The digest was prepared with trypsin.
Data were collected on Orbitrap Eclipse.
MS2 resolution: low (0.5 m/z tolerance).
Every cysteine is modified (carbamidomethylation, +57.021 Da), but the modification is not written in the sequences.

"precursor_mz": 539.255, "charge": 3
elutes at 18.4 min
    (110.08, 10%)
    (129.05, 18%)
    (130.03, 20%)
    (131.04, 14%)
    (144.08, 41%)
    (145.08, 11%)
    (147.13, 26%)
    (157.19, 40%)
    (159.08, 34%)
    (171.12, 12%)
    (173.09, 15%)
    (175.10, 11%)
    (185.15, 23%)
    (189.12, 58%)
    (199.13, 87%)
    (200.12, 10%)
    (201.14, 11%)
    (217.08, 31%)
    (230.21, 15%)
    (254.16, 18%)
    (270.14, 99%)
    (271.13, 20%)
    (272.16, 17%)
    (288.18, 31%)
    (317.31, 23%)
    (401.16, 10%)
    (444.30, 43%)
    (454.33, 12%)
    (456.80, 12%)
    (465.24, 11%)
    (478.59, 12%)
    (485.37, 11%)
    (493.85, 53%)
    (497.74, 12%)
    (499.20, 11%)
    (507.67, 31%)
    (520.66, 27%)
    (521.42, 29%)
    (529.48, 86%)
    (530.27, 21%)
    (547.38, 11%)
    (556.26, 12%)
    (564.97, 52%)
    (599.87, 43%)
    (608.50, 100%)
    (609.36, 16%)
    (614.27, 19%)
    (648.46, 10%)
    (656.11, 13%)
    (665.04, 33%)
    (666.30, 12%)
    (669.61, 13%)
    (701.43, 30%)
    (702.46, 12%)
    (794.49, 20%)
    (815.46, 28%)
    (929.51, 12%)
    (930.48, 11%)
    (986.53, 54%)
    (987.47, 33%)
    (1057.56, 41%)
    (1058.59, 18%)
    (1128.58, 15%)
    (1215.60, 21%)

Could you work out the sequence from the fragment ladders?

The precursor's neutral mass is 1614.743 Da, given m/z 539.255 and charge 3+.

We read the y series from the C-terminus, starting from water plus a proton (19.018):
y1 147.13: +128.11 = K/Q
y3 317.31: +170.18 = possibly A + V, or G + L/I (order not shown)
y4 454.33: +137.02 = H
y5 614.27: +159.94 = C(+57.02)
y6 701.43: +87.16 = S
y7 815.46: +114.03 = N
y8 929.51: +114.05 = N
y9 986.53: +57.02 = G
y10 1057.56: +71.03 = A
y11 1128.58: +71.02 = A
y12 1215.60: +87.02 = S
From the final y ion to the full peptide (MH+): 400.15 = a gap, left open

With a proton (1.007) as the starting point, the b ladder from the N-terminus reads:
b2 217.08: +216.07 = possibly D + T, or E + S (order not shown)
b3 288.18: +71.10 = A

The complement of y 1215.60 lies 112.98 from b 288.18: L/I

That gives <gap 216.07>ALSAAGNNSCH<gap 170.18>(K/Q); these steps do not settle the rest. L = Leu or Ile.

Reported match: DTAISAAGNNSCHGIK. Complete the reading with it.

The gap of 216.07 is DT, calculated 216.075.
The gap of 170.18 is GI, calculated 170.106.
Total: 1614.742 Da calculated, 1614.743 Da from the precursor.

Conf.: very strong
Peak assignments: H immonium = 110.08 | y1 = 147.13 | y3^2 = 159.08 | a2 = 189.12 | b2-H2O = 199.13 | b2 = 217.08 | b3-H2O = 270.14 | b3 = 288.18 | y3 = 317.31 | b9^2 or b4 = 401.16 | y4 = 454.33 | y8^2 = 465.24 | y9^2 = 493.85 | y10^2 = 529.48 | y11^2 = 564.97 | y12^2 = 608.50 | y5 = 614.27 | y13^2 = 665.04 | y6 = 701.43 | y6 13C = 702.46 | y7 = 815.46 | y8 = 929.51 | y9 = 986.53 | y9 13C = 987.47 | y10 = 1057.56 | y10 13C = 1058.59 | y11 = 1128.58 | y12 = 1215.60